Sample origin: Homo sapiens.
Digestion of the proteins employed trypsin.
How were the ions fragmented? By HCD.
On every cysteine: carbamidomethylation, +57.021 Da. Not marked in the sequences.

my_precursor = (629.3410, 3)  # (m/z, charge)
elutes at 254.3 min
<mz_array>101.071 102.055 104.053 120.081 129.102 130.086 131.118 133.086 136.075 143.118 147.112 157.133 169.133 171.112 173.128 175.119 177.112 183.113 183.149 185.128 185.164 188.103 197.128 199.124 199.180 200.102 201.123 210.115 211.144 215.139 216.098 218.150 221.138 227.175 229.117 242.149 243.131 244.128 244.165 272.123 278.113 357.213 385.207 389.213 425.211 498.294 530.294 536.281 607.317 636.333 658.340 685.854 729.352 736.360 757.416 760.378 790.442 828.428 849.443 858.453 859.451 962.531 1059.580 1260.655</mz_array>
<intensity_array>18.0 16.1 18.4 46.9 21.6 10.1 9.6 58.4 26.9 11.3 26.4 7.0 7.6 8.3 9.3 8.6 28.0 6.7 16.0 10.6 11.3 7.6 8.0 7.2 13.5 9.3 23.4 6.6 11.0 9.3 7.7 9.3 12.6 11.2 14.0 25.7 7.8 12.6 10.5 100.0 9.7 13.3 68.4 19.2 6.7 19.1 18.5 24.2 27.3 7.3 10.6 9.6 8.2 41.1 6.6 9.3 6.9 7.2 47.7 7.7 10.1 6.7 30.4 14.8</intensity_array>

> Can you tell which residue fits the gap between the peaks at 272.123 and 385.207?
Peak-to-peak difference 113.084; matches leucine or isoleucine (L/I), residue mass 113.084.

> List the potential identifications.
(+43.01)-DIILQSNPLLEAFGNAK
P(correct): 0.99

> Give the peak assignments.
Imm-Q 101.071
Imm-E 102.055
Imm-F 120.081
y1-H2O 129.102
y1-NH3 130.086
y1 147.112
PL-CO internal 183.149
QS-CO internal 188.103
II-CO internal 199.180
y2-NH3 201.123
PL internal 211.144
LE-CO internal 215.139
QS internal 216.098
y2 218.150
II internal 227.175
LQ internal 242.149
LE internal 243.131
a2 244.128
b2 272.123
a3 357.213
b3 385.207
y4 389.213
b4 498.294
y10++ 530.294
y5 536.281
y6 607.317
y13-H2O++ 685.854
y7 736.360
y8 849.443
y9 962.531
y10 1059.580
y12 1260.655